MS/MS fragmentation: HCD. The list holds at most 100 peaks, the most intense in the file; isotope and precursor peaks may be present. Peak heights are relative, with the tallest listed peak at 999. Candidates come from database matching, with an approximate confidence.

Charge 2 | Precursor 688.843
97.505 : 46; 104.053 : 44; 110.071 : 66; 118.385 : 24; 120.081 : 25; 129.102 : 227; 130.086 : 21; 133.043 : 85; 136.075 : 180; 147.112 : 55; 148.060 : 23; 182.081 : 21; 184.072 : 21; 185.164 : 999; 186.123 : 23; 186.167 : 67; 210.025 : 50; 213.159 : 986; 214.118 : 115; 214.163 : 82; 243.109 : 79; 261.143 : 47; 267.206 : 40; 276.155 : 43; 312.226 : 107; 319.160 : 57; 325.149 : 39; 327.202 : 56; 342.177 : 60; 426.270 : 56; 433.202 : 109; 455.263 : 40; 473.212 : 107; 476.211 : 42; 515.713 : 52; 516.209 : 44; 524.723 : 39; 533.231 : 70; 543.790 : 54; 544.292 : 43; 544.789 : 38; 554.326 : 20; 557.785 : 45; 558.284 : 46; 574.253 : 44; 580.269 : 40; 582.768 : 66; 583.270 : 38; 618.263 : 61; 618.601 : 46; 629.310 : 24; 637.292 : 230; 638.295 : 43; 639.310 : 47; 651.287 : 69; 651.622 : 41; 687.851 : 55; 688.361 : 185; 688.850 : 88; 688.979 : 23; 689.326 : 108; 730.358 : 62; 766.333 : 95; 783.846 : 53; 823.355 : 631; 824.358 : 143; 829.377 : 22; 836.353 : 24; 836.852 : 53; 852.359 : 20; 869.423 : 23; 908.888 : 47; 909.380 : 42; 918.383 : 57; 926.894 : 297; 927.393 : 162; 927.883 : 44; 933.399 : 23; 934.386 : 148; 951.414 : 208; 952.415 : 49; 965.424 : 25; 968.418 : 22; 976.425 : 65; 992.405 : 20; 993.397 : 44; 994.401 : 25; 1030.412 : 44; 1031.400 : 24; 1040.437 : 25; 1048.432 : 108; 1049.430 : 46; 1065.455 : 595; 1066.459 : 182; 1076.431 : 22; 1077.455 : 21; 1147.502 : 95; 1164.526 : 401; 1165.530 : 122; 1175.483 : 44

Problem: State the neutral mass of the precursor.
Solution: 1375.671 Da [(m/z − 1.00728) × 2].

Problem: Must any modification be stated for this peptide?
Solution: No reportable modification.

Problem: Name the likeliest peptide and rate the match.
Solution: VLVNQGEGFNGDK
Confidence: 0.99

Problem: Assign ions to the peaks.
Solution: 147.112 = y1, 319.160 = y3, 433.202 = y4, 580.269 = y5, 637.292 = y6, 766.333 = y7, 823.355 = y8, 951.414 = y9, 476.211 = y9^2+, 1065.455 = y10, 533.231 = y10^2+, 1164.526 = y11, 582.768 = y11^2+, 639.310 = y12^2+, 213.159 = b2, 312.226 = b3, 426.270 = b4, 554.326 = b5, 129.102 = y1-H2O, 130.086 = y1-NH3, 933.399 = y9-H2O, 934.386 = y9-NH3, 1048.432 = y10-NH3, 524.723 = y10-NH3^2+, 1147.502 = y11-NH3, 574.253 = y11-NH3^2+, 185.164 = a2, 186.123 = int. VN-CO, 214.118 = int. VN, 243.109 = int. NQ, 327.202 = int. LVN, 342.177 = int. VNQ, 455.263 = int. LVNQ, 120.081 = imm F, 186.167 = a2 13C, 214.163 = b2 13C, 583.270 = y11^2+ 13C, 638.295 = y6 13C, 824.358 = y8 13C, 952.415 = y9 13C, 1049.430 = y10-NH3 13C, 1066.459 = y10 13C, 1165.530 = y11 13C

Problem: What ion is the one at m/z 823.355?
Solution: That peak, m/z 823.355, is y8: the last 8 residues (GEGFNGDK), charge 1+.

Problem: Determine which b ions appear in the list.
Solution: b2, b3, b4 and b5.